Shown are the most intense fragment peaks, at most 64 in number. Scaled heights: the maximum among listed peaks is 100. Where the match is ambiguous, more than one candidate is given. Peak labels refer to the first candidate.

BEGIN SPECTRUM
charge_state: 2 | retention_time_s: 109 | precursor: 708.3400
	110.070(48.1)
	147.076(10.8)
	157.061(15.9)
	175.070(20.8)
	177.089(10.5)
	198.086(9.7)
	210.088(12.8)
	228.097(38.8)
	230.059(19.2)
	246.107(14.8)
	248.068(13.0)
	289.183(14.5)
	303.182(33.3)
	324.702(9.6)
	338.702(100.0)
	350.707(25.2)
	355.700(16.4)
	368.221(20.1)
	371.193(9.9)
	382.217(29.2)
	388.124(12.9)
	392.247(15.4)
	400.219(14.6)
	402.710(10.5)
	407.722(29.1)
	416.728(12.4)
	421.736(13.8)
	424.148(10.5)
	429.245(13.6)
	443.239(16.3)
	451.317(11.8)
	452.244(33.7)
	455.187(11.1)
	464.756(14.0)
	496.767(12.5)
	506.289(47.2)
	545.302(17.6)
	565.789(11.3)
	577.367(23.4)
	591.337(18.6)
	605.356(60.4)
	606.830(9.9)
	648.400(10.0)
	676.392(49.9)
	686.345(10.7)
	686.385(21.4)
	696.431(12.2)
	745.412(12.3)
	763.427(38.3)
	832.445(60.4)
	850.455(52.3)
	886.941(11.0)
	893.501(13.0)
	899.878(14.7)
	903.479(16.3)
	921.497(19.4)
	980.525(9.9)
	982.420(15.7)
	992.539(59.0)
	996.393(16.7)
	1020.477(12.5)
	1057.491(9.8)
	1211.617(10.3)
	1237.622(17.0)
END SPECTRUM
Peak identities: 177.089 y2; 424.148 y4; 392.247 b1; 506.289 b2; 605.356 b3; 676.392 b4; 763.427 b5; 850.455 b6; 921.497 b7; 992.539 b8; 246.107 y3-H2O; 745.412 b5-H2O; 832.445 b6-H2O; 903.479 b7-H2O; 577.367 a3; 648.400 a4; 893.501 a7
ID: [+304.2071]-SNVASSAAC[+57.0215]SSA [very strong, 99%]
Elemental formula: C49[13C]7H95N15[15N]2O23S
Calculated mass: 1414.6683 Da
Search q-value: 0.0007
Protein: Alpha-internexin (INA, Q16352)
Location: 46-57
Taxon: Homo sapiens
Measured neutral mass: 1414.665 Da
Cleavage: one end was not made by the enzyme

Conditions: Sample species: Homo sapiens. The proteins were cleaved with trypsin. Instrument used: Orbitrap Astral. Fragmentation used: HCD.